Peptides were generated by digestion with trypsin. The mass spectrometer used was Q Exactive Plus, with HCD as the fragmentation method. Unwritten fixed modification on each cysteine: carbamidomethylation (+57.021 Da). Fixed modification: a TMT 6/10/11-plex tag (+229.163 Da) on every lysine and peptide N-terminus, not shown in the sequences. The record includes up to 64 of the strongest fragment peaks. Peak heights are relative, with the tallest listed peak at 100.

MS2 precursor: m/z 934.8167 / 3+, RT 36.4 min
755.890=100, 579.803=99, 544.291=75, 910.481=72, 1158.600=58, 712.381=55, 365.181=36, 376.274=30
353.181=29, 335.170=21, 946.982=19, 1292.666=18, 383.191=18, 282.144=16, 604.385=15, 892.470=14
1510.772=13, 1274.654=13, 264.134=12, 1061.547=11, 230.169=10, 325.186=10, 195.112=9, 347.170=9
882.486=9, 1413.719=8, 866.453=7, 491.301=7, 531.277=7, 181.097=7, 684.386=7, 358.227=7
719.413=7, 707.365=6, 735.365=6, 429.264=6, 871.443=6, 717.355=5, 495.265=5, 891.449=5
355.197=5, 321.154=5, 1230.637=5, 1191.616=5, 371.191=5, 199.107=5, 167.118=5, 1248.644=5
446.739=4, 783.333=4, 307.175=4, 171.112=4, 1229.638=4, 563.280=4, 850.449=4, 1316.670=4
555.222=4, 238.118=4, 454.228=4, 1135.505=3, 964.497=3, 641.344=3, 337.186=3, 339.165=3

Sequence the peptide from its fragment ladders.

A neutral mass of 2801.428 Da follows from the precursor at m/z 934.8167 with charge 3+.

Stepping through the y ions from the C-terminus, beginning from water plus a proton (19.018):
y1 376.274: +357.256 = K(+229.16)
y2 491.301: +115.027 = D
y3 604.385: +113.084 = L/I
y4 719.413: +115.028 = D
y5 850.449: +131.036 = M
y6 964.497: +114.048 = N
y7 1061.547: +97.050 = P
y8 1158.600: +97.053 = P
y9 1229.638: +71.038 = A
y10 1316.670: +87.032 = S
y11 1413.719: +97.049 = P
y12 1510.772: +97.053 = P
Last y ion to whole peptide (MH+): 1291.66 = an unassigned stretch

With a proton (1.007) as the starting point, the b ladder from the N-terminus reads:
b1 358.227: +357.220 = Q with the terminal +229.16
b2 429.264: +71.037 = A
b3 544.291: +115.027 = D
b4 641.344: +97.053 = P
b5 712.381: +71.037 = A
b7 910.481: +198.100 = a gap that could be P + T
b ion 1191.616: +281.135 = an unassigned stretch
b ion 1292.666: +101.050 = T

So far the sequence reads QADPA{198.100}{281.135}TPPSAPPNMDLDK, with masses in place of the unread parts. I and L are not distinguished.

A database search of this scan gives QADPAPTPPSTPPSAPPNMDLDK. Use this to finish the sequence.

Gap 198.100 -> PT (198.100)
Gap 281.135 -> PPS (281.138)
Its calculated mass is 2801.431 Da, and the precursor gives 2801.428.

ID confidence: 99%
Peak identities:
- 755.890: y12²⁺
- 579.803: y8²⁺
- 544.291: b3
- 910.481: b7
- 1158.600: y8
- 712.381: b5
- 376.274: y1
- 353.181: internal PPSA
- 946.982: y16²⁺
- 1292.666: b11
- 383.191: internal TPPS
- 282.144: internal PPS
- 604.385: y3
- 892.470: b7-H2O
- 1510.772: y12
- 1274.654: b11-H2O
- 264.134: internal PPS-H2O
- 1061.547: y7
- 230.169: tag ion
- 195.112: internal PP
- 882.486: a7
- 1413.719: y11
- 491.301: y2
- 531.277: y7²⁺
- 181.097: internal PT-H2O
- 684.386: a5
- 358.227: b1
- 719.413: y4
- 707.365: y11²⁺
- 429.264: b2
- 1230.637: y9 M+1
- 1191.616: b10
- 199.107: internal PT
- 167.118: internal PP-CO
- 171.112: internal PT-CO
- 1229.638: y9
- 850.449: y5
- 1316.670: y10
- 555.222: internal PPNMD
- 964.497: y6
- 641.344: b4